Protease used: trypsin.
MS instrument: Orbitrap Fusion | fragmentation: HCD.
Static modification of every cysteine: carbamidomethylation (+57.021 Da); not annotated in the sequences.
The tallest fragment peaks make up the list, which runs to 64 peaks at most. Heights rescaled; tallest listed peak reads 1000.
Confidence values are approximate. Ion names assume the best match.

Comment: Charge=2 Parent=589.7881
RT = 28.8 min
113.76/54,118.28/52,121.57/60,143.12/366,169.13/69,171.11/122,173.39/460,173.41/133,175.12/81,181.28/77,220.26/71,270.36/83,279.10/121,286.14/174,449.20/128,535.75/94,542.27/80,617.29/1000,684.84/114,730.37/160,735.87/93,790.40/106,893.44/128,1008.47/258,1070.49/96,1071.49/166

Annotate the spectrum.
y5 = 617.29 | a2 = 143.12 | y8 = 1008.47 | b3 = 286.14 | y6 = 730.37 | b4 = 449.20 | y7 = 893.44 | b2 = 171.11 | internal DY = 279.10 | y1 = 175.12

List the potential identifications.
1. GIDYIPESER (confidence 0.99)

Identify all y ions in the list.
y1, y5, y6, y7 and y8.

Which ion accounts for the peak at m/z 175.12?
At m/z 175.12: y1, corresponding to the last residue (R), charge 1+.

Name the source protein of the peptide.
Permease for cytosine/purine, uracil, thiamine, allantoin (FEAC_16370, A0A0D8FUC2), residues 20 to 29.

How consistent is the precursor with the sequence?
m/z calculated: 589.7880. Resulting error: +0.1 ppm.